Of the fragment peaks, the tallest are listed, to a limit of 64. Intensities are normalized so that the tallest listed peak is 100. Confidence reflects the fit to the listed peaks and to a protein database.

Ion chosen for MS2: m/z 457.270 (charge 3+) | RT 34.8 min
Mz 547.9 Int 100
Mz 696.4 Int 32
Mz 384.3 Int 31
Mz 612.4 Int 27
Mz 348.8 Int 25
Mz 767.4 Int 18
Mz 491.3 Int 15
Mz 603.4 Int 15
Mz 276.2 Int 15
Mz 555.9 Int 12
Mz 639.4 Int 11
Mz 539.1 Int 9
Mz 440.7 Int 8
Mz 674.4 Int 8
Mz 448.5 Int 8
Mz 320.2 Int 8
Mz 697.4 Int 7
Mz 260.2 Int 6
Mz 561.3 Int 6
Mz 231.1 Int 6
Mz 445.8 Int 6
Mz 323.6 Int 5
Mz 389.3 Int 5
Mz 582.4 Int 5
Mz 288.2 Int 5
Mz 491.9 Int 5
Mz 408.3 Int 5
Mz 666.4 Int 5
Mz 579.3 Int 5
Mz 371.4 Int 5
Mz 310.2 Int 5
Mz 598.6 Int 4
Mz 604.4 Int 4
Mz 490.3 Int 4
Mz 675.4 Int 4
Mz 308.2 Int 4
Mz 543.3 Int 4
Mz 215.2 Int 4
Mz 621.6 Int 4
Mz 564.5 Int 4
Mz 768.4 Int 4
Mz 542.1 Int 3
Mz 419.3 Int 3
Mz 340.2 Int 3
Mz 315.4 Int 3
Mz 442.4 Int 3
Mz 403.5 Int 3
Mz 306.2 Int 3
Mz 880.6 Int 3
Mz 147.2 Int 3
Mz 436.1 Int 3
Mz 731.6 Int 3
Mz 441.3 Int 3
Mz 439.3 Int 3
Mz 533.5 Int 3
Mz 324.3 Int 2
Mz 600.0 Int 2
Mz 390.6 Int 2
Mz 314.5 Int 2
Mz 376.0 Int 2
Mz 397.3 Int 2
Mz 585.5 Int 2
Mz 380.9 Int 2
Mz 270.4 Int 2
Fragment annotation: 147.2 is y1 +K, 260.2 is y2 +L, 397.3 is y3 +H, 582.4 is y5 +QG, 639.4 is y6 +G, 320.2 is y6(2+), 696.4 is y7 +G, 348.8 is y7(2+), 767.4 is y8 +A, 384.3 is y8(2+), 880.6 is y9 +I, 440.7 is y9(2+), 491.3 is y10(2+) +T, 547.9 is y11(2+) +I, 276.2 is b2 +FK, 389.3 is b3 +I, 490.3 is b4 +T, 603.4 is b5 +I, 674.4 is b6 +A, 731.6 is b7 +G, 555.9 is b11(2+), 539.1 is y11-18(2+), 604.4 is b5 13C, 675.4 is b6 13C, 697.4 is y7 13C, 768.4 is y8 13C
Proposed peptides:
* FKITIAGGQGHLK	0.99
Molecular formula: C63H104N18O16
Intensity explained: 68%
Bonds covered: 10 of 12
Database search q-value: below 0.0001
Observed mass: 1368.788 Da

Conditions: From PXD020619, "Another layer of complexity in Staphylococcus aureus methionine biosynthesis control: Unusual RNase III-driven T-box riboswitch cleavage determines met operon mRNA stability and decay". The sample was taken from Staphylococcus aureus subsp. aureus str. Newman. The sample: strain: Newman; material: cells; medium: chemically defined medium without methionine; treatment: methionine addition after methionine deprivation; dose: 10 mM methionine; time: 240 min after methionine addition; method: Orbitrap Elite, label-free. The proteins had been digested by trypsin. Fragmentation by CID. The fragment scans are low resolution (about ±0.5 m/z).